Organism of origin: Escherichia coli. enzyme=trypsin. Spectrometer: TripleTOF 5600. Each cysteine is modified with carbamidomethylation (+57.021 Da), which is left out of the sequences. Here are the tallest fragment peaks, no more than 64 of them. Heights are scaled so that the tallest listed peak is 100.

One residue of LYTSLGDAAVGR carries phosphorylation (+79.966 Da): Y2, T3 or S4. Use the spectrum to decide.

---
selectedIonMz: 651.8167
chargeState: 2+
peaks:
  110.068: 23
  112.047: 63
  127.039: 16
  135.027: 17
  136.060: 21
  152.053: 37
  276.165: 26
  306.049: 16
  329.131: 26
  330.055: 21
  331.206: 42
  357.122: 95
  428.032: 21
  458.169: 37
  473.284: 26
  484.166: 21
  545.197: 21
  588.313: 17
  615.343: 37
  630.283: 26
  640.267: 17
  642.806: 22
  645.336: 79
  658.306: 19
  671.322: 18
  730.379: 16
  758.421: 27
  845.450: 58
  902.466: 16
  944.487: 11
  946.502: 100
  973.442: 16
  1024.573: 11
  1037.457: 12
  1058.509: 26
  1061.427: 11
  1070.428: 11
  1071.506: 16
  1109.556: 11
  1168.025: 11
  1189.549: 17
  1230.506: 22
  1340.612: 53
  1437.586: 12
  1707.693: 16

Site assignment: Y2 (LY[Phospho]TSLGDAAVGR). b2 at 357.122 and y10 at 946.502 can be explained by Y2 but not by T3. The evidence from b2 at 357.122, y9 at 845.450 and y10 at 946.502 fits Y2 and not S4.

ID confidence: 0.99
Fragment matches:
329.131  a2
331.206  y3
357.122  b2
458.169  b3
473.284  y5
545.197  b4
588.313  y6
640.267  b5-H2O
642.806  parent-H2O^2+
645.336  y7
758.421  y8
845.450  y9
946.502  y10